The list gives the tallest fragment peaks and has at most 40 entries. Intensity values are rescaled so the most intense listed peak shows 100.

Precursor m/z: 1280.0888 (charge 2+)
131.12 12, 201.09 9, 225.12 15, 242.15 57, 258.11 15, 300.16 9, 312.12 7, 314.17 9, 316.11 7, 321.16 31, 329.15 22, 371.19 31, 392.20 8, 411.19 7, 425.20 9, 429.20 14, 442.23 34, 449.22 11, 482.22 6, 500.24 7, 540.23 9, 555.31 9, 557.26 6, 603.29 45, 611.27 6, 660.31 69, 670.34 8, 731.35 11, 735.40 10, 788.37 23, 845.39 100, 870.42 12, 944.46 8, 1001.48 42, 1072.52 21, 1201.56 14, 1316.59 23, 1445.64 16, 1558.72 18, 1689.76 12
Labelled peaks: 201.09 int. EA; 225.12 b2-NH3; 242.15 b2; 258.11 int. QE; 300.16 int. ALD; 314.17 int. EAL; 316.11 int. DAE; 321.16 y2; 329.15 int. QEA; 371.19 b3; 392.20 y3; 425.20 b4-NH3; 429.20 int. EALD; 442.23 b4; 449.22 y4; 555.31 b5; 603.29 y6; 660.31 y7; 670.34 b6; 731.35 y8; 788.37 y9; 845.39 y10; 870.42 b8; 944.46 y11; 1001.48 y12; 1072.52 y13; 1201.56 y14; 1316.59 y15; 1445.64 y16; 1689.76 y18
Match: LQEALDAEMLEDEAGVGGAGPGGAC[+71.0371]K
ID confidence: moderate
Other possibilities: -
Neutral mass: 2558.163 Da

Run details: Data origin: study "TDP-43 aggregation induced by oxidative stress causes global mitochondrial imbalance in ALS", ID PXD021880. The sample was taken from Mus musculus. Enzymatic digestion was performed using trypsin. Instrument = Q Exactive HF. Fragments with a clear isotope pattern were recalculated as singly charged ions.